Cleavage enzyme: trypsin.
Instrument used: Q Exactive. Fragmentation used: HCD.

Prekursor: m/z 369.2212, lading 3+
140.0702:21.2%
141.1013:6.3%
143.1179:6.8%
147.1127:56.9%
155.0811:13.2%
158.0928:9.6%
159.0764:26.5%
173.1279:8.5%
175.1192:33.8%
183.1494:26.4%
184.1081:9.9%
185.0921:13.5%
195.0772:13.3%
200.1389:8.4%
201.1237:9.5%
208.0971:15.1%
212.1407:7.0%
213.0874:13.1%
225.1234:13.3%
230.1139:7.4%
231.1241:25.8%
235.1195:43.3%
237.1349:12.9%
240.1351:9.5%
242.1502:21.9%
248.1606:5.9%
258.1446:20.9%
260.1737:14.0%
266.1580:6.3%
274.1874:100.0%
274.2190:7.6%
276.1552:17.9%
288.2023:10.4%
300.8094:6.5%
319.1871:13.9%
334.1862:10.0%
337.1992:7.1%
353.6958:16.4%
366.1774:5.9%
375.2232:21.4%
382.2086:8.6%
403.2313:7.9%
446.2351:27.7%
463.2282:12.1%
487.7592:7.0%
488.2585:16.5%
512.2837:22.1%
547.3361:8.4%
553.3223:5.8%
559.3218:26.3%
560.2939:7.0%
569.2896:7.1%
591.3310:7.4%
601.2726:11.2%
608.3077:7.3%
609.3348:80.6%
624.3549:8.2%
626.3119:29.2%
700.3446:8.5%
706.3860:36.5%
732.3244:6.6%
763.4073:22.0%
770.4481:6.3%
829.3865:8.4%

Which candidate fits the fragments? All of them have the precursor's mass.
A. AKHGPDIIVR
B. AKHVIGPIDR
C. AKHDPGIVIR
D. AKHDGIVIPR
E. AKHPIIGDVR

Chosen: E (AKHPIIGDVR). Matched b and y ions: 4 for A, 4 for B, 4 for C, 3 for D and 7 for E.

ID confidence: 99%
Annotated peaks:
m/z 158.09: y1-NH3+
m/z 175.12: y1+
m/z 200.14: b2+
m/z 274.19: y2+
m/z 319.19: b3-H2O+
m/z 337.20: b3+
m/z 446.24: y4+
m/z 547.34: b5+
m/z 559.32: y5+